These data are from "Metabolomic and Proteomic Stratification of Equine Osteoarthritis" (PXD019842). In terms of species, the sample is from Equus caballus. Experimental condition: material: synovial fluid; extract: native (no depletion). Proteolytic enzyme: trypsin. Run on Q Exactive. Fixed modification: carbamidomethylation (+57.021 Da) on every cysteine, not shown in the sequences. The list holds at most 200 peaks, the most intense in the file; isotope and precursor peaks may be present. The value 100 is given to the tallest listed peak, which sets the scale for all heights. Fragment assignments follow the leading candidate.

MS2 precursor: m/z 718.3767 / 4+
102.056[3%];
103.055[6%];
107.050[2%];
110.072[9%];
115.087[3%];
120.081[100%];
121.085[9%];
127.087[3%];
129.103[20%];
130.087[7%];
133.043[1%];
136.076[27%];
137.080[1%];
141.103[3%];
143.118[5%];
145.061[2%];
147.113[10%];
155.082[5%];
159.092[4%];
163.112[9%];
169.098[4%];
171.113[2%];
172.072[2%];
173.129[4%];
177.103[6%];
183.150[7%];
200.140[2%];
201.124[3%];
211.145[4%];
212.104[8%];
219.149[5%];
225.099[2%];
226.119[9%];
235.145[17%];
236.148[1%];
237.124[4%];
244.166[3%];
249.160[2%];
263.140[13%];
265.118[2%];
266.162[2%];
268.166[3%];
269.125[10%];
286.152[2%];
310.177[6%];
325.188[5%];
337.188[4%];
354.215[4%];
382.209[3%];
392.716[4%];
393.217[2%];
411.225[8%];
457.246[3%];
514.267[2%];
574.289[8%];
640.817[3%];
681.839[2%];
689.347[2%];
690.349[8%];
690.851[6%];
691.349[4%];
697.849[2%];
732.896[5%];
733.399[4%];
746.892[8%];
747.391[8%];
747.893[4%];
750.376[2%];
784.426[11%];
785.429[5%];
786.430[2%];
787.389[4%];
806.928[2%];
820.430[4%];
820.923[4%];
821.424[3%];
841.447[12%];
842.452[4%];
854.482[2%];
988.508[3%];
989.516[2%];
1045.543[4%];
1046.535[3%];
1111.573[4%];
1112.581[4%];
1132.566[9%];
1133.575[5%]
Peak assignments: {"147.113": "y1 +K", "310.177": "y2 +Y", "411.225": "y3 +T", "574.289": "y4 +Y", "784.426": "y6 +PL", "392.716": "y6²⁺", "841.447": "y7 +G", "988.508": "y8 +F", "1045.543": "y9 +G", "1132.566": "y10 +S", "263.140": "b6³⁺", "1111.573": "b9 +PQV", "690.349": "b12²⁺ +PNG", "746.892": "b13²⁺ +I", "820.430": "b14²⁺ +F", "129.103": "y1-H2O", "130.087": "y1-NH3", "393.217": "y3-H2O", "514.267": "y9-H2O²⁺", "681.839": "b12-NH3²⁺", "127.087": "int. GP-CO", "143.118": "int. GI-CO", "145.061": "int. SG", "155.082": "int. GP", "171.113": "int. GI", "172.072": "int. NG", "183.150": "int. PL-CO", "211.145": "int. PL", "212.104": "int. PN", "226.119": "int. PQ", "237.124": "int. YT-CO", "265.118": "int. YT", "266.162": "int. HK", "268.166": "int. GPL", "269.125": "int. PNG", "325.188": "int. PQV", "354.215": "int. KPQ", "382.209": "int. PNGI", "110.072": "immonium H", "120.081": "immonium F", "133.043": "immonium C(cam)", "136.076": "immonium Y", "121.085": "immonium F M+1", "137.080": "immonium Y M+1", "690.851": "b12²⁺ M+1", "691.349": "b12²⁺ M+2", "747.391": "b13²⁺ M+1", "747.893": "b13²⁺ M+2", "785.429": "y6 M+1", "786.430": "y6 M+2", "842.452": "y7 M+1", "989.516": "y8 M+1", "1112.581": "b9 M+1", "1133.575": "y10 M+1"}
Peptide call: [Delta:H(2)C(2)]-HVVCHKPQVPNGIFVSGFGPLYTYK - 85%
PTMs: an acetaldehyde adduct on the N-terminus | Calculated mass: 2869.4738 Da | Bonds covered: 14 of 24 | Protein: Complement component 4 binding protein alpha (C4BPA, A0A3Q2HVB6) | Position in protein: 354-378 | Species: Equus caballus | Residues whose order the peaks leave open: H1-K6, P7-V9, P10-G12, P20-L21